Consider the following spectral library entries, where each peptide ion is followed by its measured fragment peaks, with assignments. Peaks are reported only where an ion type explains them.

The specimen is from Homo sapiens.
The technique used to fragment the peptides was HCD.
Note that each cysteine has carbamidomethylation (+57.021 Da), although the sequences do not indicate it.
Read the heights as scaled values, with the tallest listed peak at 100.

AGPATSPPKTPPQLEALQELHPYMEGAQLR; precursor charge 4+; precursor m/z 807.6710
    915.149 | 100 "y24+++"
    1064.521 | 97 "y9+"
    663.356 | 69 "b14-H2O++"
    1160.594 | 49 "y20++"
    774.064 | 41 "y20+++"
    226.118 | 38 "b3+"
    942.966 | 32 "y16++"
    999.505 | 30 "y17++"
    878.448 | 30 "y15++"
    944.154 | 29 "y25+++"
    270.144 | 28 "int PAT"
    1201.585 | 22 "y10+"
    467.224 | 22 "b6-H2O+"
    380.192 | 21 "b5-H2O+"
    1314.693 | 20 "y23-H2O++"
    252.133 | 19 "int PAT-H2O"
    908.482 | 19 "b10+"
    269.160 | 17 "a4+"
    842.926 | 17 "y14++"
    1112.066 | 17 "y19++"
    323.208 | 16 "int PPK"
    297.155 | 16 "b4+"
    786.390 | 16 "y13++"
    110.072 | 15 "immonium H"
    175.119 | 15 "y1+"
    485.232 | 14 "b6+"
    398.204 | 14 "b5+"
    601.291 | 12 "y10++"
    804.405 | 10 "y7+"
    673.362 | 10 "y6+"
    544.322 | 9 "y5+"
    1211.127 | 9 "y21++"
    424.257 | 9 "int PPKT"
    136.076 | 8 "immonium Y"
Estimated probability: 0.99

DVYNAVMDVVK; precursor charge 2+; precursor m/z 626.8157
    136.076 | 100 "immonium Y"
    187.108 | 85 "a2+"
    875.471 | 33 "y8+"
    215.103 | 33 "b2+"
    591.316 | 27 "y5+"
    761.421 | 26 "y7+"
    1038.524 | 24 "y9+"
    690.384 | 23 "y6+"
    147.113 | 23 "y1+"
    278.113 | 19 "int YN"
    246.181 | 9 "y2+"
    346.145 | 8 "int VMD"
    129.102 | 8 "y1-H2O+"
    460.274 | 6 "y4+"
    285.158 | 6 "int NAV"
    250.118 | 5 "int YN-CO"
    130.087 | 4 "y1-NH3+"
Estimated probability: 0.99

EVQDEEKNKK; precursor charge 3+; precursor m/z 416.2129
    501.250 | 100 "y8-NH3++"
    445.733 | 36 "y7++"
    129.102 | 33 "y1-H2O+"
    500.757 | 27 "y8-H2O++"
    509.762 | 20 "y8++"
    201.124 | 17 "a2+"
    101.071 | 16 "immonium Q"
    211.108 | 14 "b2-H2O+"
    147.113 | 14 "y1+"
    130.086 | 12 "y1-NH3+"
    379.214 | 12 "y6-H2O++"
    102.055 | 9 "a1+"
    517.347 | 8 "y4+"
    436.729 | 7 "y7-H2O++"
    388.220 | 7 "y6++"
    437.222 | 7 "y7-NH3++"
    389.251 | 7 "y3+"
    646.390 | 6 "y5+"
    323.698 | 5 "y5++"
    775.435 | 5 "y6+"
    339.167 | 5 "b3-H2O+"
    217.083 | 5 "int DE-CO"
    227.066 | 5 "int DE-H2O"
    314.693 | 5 "y5-H2O++"
    275.207 | 4 "y2+"
    245.077 | 4 "int DE"
    243.145 | 4 "int KN"
    228.134 | 3 "int VQ"
    410.209 | 3 "prec-H2O+++"
    559.298 | 3 "y9++"
    244.092 | 2 "int QD"
    257.198 | 2 "y2-H2O+"
    371.239 | 2 "y3-H2O+"
    628.374 | 1 "y5-H2O+"
Estimated probability: 0.99

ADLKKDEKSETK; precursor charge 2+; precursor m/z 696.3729
    603.341 | 100 "y10++"
    129.102 | 93 "y1-H2O+"
    964.495 | 73 "y8+"
    687.369 | 54 "prec-H2O++"
    836.401 | 43 "y7+"
    248.160 | 37 "y2+"
    1144.582 | 23 "b10+"
    546.798 | 22 "y9++"
    623.322 | 18 "b11++"
    464.238 | 16 "y4+"
    242.186 | 16 "int LK"
    721.374 | 16 "y6+"
    1092.585 | 15 "y9+"
    147.113 | 14 "y1+"
    946.488 | 12 "y8-H2O+"
    594.339 | 11 "y10-H2O++"
    671.372 | 11 "b6+"
    660.855 | 10 "y11++"
    592.330 | 10 "y5+"
    800.412 | 10 "b7+"
    928.503 | 9 "b8+"
    556.346 | 8 "b5+"
    818.396 | 7 "y7-H2O+"
    230.150 | 6 "y2-H2O+"
    130.087 | 5 "y1-NH3+"
    614.321 | 5 "b11-H2O++"
    300.157 | 5 "b3+"
    1245.631 | 5 "b11+"
    187.072 | 5 "b2+"
    572.798 | 5 "b10++"
    482.753 | 5 "y8++"
    257.198 | 4 "int KK"
    501.269 | 4 "int KKDE"
    410.239 | 4 "b4-H2O+"
    359.194 | 4 "y3-H2O+"
    377.205 | 4 "y3+"
    1015.537 | 3 "b9+"
    537.798 | 3 "y9-H2O++"
    703.364 | 2 "y6-H2O+"
    370.283 | 2 "int LKK"
    704.348 | 2 "y6-NH3+"
    428.256 | 2 "b4+"
    1227.616 | 2 "b11-H2O+"
    1074.581 | 2 "y9-H2O+"
    446.226 | 2 "y4-H2O+"
    189.087 | 2 "int SE-CO"
    1126.576 | 2 "b10-H2O+"
    651.855 | 2 "y11-H2O++"
    159.077 | 1 "a2+"
    217.082 | 1 "int SE"
    653.360 | 1 "b6-H2O+"
    101.108 | 1 "immonium K"
    485.308 | 1 "int DLKK"
    231.133 | 1 "y2-NH3+"
    1205.673 | 1 "y10+"
    574.320 | 1 "y5-H2O+"
Estimated probability: 0.99

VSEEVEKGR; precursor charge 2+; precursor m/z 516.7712
    467.236 | 100 "y8++"
    933.465 | 70 "y8+"
    846.432 | 56 "y7+"
    588.348 | 51 "y5+"
    717.390 | 51 "y6+"
    489.280 | 49 "y4+"
    423.719 | 29 "y7++"
    175.119 | 29 "y1+"
    187.108 | 26 "b2+"
    159.113 | 24 "a2+"
    102.055 | 20 "immonium E"
    414.715 | 19 "y7-H2O++"
    298.140 | 18 "b3-H2O+"
    360.235 | 17 "y3+"
    445.192 | 17 "b4+"
    169.097 | 16 "b2-H2O+"
    346.125 | 13 "int SEE"
    232.140 | 12 "y2+"
    458.228 | 11 "y8-H2O++"
    359.197 | 10 "y6++"
    350.193 | 8 "y6-H2O++"
    112.088 | 8 "immonium R-NH3"
    699.376 | 6 "y6-H2O+"
    158.093 | 6 "y1-NH3+"
    915.456 | 6 "y8-H2O+"
    828.416 | 6 "y7-H2O+"
    829.405 | 5 "y7-NH3+"
Estimated probability: 0.99

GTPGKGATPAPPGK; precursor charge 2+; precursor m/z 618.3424
    539.307 | 100 "y12++"
    398.240 | 69 "y4+"
    609.337 | 58 "prec-H2O++"
    795.437 | 32 "y9+"
    283.177 | 25 "y3-H2O+"
    301.188 | 23 "y3+"
    129.102 | 21 "y1-H2O+"
    838.443 | 16 "b10+"
    566.331 | 12 "y6+"
    820.431 | 11 "b10-H2O+"
    1077.608 | 10 "y12+"
    980.559 | 9 "y11+"
    512.285 | 9 "int PGKGAT"
    667.380 | 8 "y7+"
    147.113 | 7 "y1+"
    530.302 | 6 "y12-H2O++"
    462.270 | 6 "y10++"
    380.231 | 6 "y4-H2O+"
    270.145 | 6 "int ATP"
    490.783 | 6 "y11++"
    777.427 | 5 "y9-H2O+"
    238.118 | 5 "b3-H2O+"
    186.123 | 5 "y2-H2O+"
    159.077 | 5 "b2+"
    738.415 | 4 "y8+"
    670.355 | 4 "b8+"
    130.087 | 4 "y1-NH3+"
    155.082 | 4 "int PG"
    652.341 | 4 "b8-H2O+"
    131.081 | 4 "a2+"
    923.535 | 4 "y10+"
    411.233 | 3 "int PGKGA"
    459.248 | 3 "b11-H2O++"
    204.135 | 2 "y2+"
    569.305 | 2 "b7+"
    423.236 | 2 "b5-H2O+"
    589.829 | 2 "y13++"
    469.273 | 2 "y5+"
    340.198 | 2 "int PGKG"
    498.264 | 2 "b6+"
    173.092 | 2 "int AT"
    169.097 | 2 "int PA"
    313.152 | 2 "b4+"
Estimated probability: 0.99